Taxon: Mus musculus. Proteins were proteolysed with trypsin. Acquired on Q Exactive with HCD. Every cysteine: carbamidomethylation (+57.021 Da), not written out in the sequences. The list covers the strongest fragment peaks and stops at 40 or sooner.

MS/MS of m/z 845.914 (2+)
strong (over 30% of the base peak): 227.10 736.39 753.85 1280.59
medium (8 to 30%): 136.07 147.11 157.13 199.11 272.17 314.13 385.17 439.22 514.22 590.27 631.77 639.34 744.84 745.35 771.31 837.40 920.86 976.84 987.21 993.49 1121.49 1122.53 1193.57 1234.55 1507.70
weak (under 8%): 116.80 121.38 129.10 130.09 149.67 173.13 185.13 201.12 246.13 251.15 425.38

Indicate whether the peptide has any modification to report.
No.

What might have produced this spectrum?
ALPESAEEQPSLYEK (prob. 0.99)

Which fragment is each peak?
y1-H2O (129.10), y1-NH3 (130.09), immonium Y (136.07), y1 (147.11), a2 (157.13), int SL-CO (173.13), b2 (185.13), int PE-CO (199.11), int SL (201.12), int PE (227.10), int PES (314.13), int PESA (385.17), y3 (439.22), int PESAE (514.22), y6 (736.39), y13-H2O²⁺ (744.84), y13-H2O²⁺ iso1 (745.35), y13²⁺ (753.85), parent-NH3²⁺ (837.40), y8 (993.49), y9 (1122.53), y10 (1193.57), y11 (1280.59)

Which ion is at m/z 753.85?
The peak at m/z 753.85 is the ion y13²⁺, which here means the last 13 residues (PESAEEQPSLYEK), charge 2+.

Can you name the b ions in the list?
b2.

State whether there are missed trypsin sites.
Missed cleavages: none.